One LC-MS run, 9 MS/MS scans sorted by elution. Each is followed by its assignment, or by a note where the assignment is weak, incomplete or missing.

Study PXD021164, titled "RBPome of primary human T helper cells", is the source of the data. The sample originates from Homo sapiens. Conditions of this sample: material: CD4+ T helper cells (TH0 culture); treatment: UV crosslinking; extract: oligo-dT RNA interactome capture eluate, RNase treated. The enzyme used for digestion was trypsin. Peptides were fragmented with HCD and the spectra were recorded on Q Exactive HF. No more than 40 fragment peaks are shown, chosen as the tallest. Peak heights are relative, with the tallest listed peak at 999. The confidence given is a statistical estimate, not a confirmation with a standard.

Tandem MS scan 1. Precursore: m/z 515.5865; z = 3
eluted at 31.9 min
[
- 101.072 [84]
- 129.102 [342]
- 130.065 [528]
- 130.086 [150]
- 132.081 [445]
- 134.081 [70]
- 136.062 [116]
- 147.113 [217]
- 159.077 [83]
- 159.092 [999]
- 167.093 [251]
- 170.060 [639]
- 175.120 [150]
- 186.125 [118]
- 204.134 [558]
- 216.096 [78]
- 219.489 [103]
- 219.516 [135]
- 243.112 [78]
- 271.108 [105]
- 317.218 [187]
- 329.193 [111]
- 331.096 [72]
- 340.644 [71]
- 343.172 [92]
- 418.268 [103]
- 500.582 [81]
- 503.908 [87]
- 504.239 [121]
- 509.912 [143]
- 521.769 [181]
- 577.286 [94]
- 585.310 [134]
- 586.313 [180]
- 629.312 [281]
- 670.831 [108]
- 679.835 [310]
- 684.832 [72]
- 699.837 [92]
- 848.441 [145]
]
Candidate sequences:
1) WTSQH[+57.0215]SNTQTLGK: 90%
Intensity explained: 53%; Cleavages seen: 8 of 12; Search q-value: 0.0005; Protein: La-related protein 1 (LARP1, Q6PKG0); Neutral mass: 1543.738 Da
Assigned peaks: y1 at 147.11, y2 at 204.13, y3 at 317.22, y4 at 418.27, y8 at 848.44, y9++ at 521.77, y11++ at 629.31, y12++ at 679.84, y1-H2O at 129.10, y1-NH3 at 130.09, y2-H2O at 186.13, y10-NH3++ at 577.29, y12-H2O++ at 670.83, b5-NH3++ at 340.64, parent-NH3+++ at 509.91, internal SQ at 216.10, immonium Q at 101.07, immonium W at 159.09

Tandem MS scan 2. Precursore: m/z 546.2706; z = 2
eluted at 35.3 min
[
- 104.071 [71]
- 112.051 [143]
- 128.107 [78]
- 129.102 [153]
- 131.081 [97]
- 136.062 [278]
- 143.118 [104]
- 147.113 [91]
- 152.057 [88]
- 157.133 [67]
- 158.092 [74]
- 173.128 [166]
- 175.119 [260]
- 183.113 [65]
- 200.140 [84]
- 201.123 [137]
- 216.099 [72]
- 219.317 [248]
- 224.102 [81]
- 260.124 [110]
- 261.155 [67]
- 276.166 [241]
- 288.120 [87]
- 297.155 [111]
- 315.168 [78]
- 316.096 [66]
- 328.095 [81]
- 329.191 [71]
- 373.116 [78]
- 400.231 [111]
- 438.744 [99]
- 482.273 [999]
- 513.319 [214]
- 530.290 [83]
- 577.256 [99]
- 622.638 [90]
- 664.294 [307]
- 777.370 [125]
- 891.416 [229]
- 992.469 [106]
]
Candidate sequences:
1) VTNLSE[+57.0215]DTR: 45%
2) VTNLSED[+57.0215]TR: 30%
Positional isomers that this scan does not fully resolve.
Neutral mass: 1090.527 Da
Assigned peaks for the leading candidate: y1 at 175.12, y2 at 276.17, y4 at 577.26, y5 at 664.29, y6 at 777.37, y7 at 891.42, y8 at 992.47, b2 at 201.12, b3 at 315.17, y1-NH3 at 158.09, b2-H2O at 183.11, b3-H2O at 297.16, a2 at 173.13

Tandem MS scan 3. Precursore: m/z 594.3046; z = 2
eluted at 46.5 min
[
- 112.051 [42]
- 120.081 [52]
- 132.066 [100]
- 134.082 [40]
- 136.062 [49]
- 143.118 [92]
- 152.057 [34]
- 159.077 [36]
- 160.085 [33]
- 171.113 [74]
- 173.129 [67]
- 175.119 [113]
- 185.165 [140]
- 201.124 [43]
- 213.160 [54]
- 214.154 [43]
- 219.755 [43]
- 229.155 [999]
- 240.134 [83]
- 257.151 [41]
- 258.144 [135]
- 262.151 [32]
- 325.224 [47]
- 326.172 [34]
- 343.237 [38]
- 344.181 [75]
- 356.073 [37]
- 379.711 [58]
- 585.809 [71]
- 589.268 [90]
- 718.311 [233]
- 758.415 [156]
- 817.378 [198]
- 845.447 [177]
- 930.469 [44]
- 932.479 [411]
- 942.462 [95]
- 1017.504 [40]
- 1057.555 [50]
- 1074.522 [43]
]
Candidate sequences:
1) LGSLVENNE[+57.0215]R: 70%
Neutral mass: 1186.595 Da
Assigned peaks: y1 at 175.12, y4 at 589.27, y5 at 718.31, y6 at 817.38, y7 at 930.47, y8 at 1017.50, y9 at 1074.52, b2 at 171.11, b3 at 258.14, b3-H2O at 240.13, a2 at 143.12

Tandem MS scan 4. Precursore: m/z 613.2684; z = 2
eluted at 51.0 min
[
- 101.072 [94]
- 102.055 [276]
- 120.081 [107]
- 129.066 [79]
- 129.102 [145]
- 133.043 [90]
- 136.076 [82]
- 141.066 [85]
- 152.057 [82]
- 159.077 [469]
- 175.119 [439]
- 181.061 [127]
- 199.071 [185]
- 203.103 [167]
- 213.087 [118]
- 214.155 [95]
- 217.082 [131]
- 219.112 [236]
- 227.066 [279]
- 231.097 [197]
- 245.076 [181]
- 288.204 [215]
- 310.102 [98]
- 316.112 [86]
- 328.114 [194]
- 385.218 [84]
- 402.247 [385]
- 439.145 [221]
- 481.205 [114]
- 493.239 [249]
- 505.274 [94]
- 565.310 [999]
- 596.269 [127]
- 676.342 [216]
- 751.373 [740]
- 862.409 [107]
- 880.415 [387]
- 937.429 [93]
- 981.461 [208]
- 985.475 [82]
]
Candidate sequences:
1) EDTEE[+57.0215]YNLR: 70%
Neutral mass: 1224.522 Da
Assigned peaks: y1 at 175.12, y2 at 288.20, y3 at 402.25, y4 at 565.31, y5 at 751.37, y6 at 880.42, y7 at 981.46, b2 at 245.08, y3-NH3 at 385.22, y6-H2O at 862.41, b2-H2O at 227.07, b3-H2O at 328.11, a1 at 102.06, a2 at 217.08, internal TE-CO at 203.10, internal TE-H2O at 213.09, internal TE at 231.10, internal EE[+57.0215] at 316.11, immonium Y at 136.08

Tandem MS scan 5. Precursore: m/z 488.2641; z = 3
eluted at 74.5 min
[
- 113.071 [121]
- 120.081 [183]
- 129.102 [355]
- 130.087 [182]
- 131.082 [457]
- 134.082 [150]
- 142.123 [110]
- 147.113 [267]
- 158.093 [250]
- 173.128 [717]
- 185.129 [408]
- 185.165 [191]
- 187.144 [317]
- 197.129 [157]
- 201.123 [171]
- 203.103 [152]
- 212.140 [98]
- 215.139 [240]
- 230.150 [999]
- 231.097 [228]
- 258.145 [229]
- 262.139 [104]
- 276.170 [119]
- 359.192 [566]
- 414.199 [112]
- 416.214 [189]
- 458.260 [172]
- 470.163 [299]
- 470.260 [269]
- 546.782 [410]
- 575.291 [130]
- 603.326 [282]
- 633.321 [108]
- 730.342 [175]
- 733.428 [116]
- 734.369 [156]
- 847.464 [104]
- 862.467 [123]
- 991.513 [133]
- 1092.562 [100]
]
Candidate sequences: no confident match
Neutral mass: 1461.770 Da

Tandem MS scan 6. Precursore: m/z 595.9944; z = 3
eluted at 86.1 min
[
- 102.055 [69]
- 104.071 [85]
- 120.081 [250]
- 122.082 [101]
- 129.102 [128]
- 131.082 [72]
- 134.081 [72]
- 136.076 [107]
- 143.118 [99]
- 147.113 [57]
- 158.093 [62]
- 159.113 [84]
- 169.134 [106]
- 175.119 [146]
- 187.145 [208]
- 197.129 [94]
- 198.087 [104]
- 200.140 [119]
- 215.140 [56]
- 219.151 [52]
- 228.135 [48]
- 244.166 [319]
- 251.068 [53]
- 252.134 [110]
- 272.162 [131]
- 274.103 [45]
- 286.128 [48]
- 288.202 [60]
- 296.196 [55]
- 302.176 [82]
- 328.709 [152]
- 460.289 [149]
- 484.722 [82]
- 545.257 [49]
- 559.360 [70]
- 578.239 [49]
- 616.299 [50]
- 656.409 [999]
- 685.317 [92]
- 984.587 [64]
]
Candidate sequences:
1) TLSAD[+57.0215]ASVNTLPVVVSR: 65%
2) [+57.0215]-TLSADASVNTLPVVVSR: 10%
Positional isomers that this scan does not fully resolve.
Neutral mass: 1784.961 Da
Assigned peaks for the leading candidate: y1 at 175.12, y4 at 460.29, y5 at 559.36, y6 at 656.41, y6++ at 328.71, y9 at 984.59, b2 at 215.14, b3 at 302.18, b5 at 545.26, b6 at 616.30, y1-NH3 at 158.09, b2-H2O at 197.13, b7-H2O at 685.32, a2 at 187.15, internal LSA at 272.16, internal PVV at 296.20

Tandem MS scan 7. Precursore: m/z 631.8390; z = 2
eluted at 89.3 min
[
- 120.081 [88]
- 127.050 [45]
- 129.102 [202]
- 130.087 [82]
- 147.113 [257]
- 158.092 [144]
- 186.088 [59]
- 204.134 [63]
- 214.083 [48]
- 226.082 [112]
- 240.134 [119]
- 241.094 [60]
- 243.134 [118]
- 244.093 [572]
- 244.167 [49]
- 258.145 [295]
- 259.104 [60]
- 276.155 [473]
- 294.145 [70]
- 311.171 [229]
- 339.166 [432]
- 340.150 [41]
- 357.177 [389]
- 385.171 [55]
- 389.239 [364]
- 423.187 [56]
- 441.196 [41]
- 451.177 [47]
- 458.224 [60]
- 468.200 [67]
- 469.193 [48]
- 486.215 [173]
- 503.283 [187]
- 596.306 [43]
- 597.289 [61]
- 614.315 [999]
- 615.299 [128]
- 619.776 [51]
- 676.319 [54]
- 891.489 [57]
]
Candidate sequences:
1) [+57.0215]-NSLGGDVLFVGK: 35%
2) EKNIEVQKM[+15.9949]K: 10%
The evidence is split between these peptides.
Neutral mass: 1261.663 Da
Assigned peaks for the leading candidate: y1 at 147.11, y2 at 204.13, y9 at 891.49, b2 at 259.10, y1-H2O at 129.10, y1-NH3 at 130.09, b2-H2O at 241.09, immonium F at 120.08

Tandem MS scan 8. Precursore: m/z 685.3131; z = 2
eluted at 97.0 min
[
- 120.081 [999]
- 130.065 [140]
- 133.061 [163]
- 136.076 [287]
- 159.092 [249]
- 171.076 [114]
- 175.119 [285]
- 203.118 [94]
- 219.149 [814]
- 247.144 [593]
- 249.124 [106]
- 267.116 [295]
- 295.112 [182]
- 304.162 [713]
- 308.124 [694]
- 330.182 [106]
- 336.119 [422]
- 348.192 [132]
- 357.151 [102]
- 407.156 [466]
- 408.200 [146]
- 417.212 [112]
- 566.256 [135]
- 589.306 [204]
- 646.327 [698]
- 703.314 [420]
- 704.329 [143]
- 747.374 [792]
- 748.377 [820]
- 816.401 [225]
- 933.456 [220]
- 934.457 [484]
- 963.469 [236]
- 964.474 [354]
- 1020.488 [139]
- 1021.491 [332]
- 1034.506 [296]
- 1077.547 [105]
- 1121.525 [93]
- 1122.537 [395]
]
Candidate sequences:
1) D[+57.0215]YAFIHFDER: 50%
2) [+57.0215]-DYAFIHFDER: 15%
Positional isomers that this scan does not fully resolve.
Neutral mass: 1368.612 Da
Assigned peaks for the leading candidate: y1 at 175.12, y2 at 304.16, y4 at 566.26, y5 at 703.31, y6 at 816.40, y7 at 963.47, y8 at 1034.51, b2 at 336.12, b3 at 407.16, a2 at 308.12, immonium F at 120.08, immonium Y at 136.08

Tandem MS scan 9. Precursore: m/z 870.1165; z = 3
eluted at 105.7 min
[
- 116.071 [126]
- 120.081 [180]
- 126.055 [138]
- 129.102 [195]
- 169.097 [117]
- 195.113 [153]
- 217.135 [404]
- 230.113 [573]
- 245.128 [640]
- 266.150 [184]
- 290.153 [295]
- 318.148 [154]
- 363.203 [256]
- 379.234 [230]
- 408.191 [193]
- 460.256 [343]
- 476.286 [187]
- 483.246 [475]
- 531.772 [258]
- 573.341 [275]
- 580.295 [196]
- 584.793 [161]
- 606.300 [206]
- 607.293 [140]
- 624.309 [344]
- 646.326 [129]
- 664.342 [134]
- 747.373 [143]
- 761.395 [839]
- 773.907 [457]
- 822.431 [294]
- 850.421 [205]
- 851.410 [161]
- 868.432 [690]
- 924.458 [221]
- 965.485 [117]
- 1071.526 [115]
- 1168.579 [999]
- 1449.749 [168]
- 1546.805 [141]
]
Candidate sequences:
1) QSH[+57.0215]TLPFPPPPALPFYPASAYPR: 30%
2) [+57.0215]-QSHTLPFPPPPALPFYPASAYPR: 5%
Positional isomers that this scan does not fully resolve.
Neutral mass: 2607.328 Da
Assigned peaks for the leading candidate: y6 at 664.34, y7 at 761.40, y8 at 924.46, y9 at 1071.53, y10 at 1168.58, y10++ at 584.79, y13 at 1449.75, y14 at 1546.81, y14++ at 773.91, y15++ at 822.43, b5 at 624.31, b7 at 868.43, b8 at 965.49, b8++ at 483.25, b9++ at 531.77, b10++ at 580.30, y4-NH3++ at 245.13, y6-H2O at 646.33, b5-H2O at 606.30, b7-H2O at 850.42, b7-NH3 at 851.41, internal PA at 169.10, internal PP at 195.11, internal ASA at 230.11, internal PPA at 266.15, internal PPPA at 363.20, internal PPAL at 379.23, internal PFY at 408.19, internal PPPPA at 460.26, internal PPPAL at 476.29, internal PPPPAL at 573.34, immonium F at 120.08